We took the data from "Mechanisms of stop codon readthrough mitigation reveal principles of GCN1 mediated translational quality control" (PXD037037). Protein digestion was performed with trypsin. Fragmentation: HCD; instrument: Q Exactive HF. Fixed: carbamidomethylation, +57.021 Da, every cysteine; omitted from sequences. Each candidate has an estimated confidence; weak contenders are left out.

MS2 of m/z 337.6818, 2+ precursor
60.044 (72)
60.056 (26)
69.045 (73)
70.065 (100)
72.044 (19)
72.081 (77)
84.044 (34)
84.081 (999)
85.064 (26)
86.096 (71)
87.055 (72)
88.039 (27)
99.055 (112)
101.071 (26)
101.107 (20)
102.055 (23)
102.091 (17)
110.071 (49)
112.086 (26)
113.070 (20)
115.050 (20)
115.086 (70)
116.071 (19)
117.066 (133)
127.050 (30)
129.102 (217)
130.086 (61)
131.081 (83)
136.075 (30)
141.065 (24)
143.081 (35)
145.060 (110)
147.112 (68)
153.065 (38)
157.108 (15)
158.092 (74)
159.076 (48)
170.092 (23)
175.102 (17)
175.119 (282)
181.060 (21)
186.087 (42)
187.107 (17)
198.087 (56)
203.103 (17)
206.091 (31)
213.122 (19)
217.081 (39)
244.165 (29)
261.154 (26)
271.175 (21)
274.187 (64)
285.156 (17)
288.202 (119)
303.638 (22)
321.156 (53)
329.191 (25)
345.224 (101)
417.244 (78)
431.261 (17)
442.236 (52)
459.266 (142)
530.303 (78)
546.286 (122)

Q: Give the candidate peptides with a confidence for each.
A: GSANAVR (confident, 98%)

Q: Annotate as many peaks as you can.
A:
- 175.12: y1+
- 459.27: y4+
- 117.07: a2+
- 145.06: b2+
- 345.22: y3+
- 530.30: y5+
- 72.08: imm. V
- 158.09: y1-NH3+
- 60.04: imm. S
- 87.06: imm. N
- 274.19: y2+
- 198.09: b3-H2O+
- 442.24: y4-NH3+
- 127.05: b2-H2O+
- 112.09: imm. R-NH3
- 285.16: internal NAV
- 157.11: y1-H2O+

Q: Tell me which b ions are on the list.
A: b2.

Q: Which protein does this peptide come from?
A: Mitochondrial import inner membrane translocase subunit Tim17-B (TIMM17B, O60830, Homo sapiens), residues 50 to 56.